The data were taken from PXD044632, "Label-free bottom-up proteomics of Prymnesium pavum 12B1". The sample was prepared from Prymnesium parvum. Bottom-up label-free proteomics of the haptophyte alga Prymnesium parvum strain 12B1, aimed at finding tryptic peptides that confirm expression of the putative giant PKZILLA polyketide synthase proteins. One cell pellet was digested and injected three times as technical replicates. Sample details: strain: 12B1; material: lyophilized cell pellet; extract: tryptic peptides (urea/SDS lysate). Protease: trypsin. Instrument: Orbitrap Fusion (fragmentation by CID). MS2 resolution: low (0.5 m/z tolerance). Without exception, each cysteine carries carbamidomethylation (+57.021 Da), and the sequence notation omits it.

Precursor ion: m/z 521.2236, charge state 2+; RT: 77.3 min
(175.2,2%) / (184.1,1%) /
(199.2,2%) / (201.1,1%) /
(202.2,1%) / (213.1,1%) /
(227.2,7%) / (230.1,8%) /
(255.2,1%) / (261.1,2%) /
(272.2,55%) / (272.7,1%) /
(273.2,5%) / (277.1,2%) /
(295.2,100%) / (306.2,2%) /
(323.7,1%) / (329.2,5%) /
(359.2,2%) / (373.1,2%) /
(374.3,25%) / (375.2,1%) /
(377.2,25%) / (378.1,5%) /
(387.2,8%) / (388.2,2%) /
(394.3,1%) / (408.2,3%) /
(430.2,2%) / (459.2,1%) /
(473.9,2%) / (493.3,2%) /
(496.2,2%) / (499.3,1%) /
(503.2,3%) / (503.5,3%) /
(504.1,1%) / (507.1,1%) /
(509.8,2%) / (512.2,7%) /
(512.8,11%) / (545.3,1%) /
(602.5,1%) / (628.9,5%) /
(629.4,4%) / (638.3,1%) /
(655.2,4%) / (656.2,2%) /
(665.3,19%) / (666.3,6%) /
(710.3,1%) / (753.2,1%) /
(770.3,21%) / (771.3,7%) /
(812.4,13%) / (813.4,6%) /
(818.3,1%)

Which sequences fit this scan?
1. NDFFMDPR [0.99]

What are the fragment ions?
y1	175.2
b2	230.1
y2	272.2
b3	377.2
b3+i	378.1
y3	387.2
y3+i	388.2
parent-H2O^2	512.2
b5	655.2
b5+i	656.2
y5	665.3
y5+i	666.3
b6	770.3
b6+i	771.3
y6	812.4
y6+i	813.4

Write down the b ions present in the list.
b2, b3, b5 and b6.

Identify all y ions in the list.
y1, y2, y3, y5 and y6.

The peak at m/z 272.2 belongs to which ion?
The ion y2 accounts for m/z 272.2: the last 2 residues (PR), charge 1+.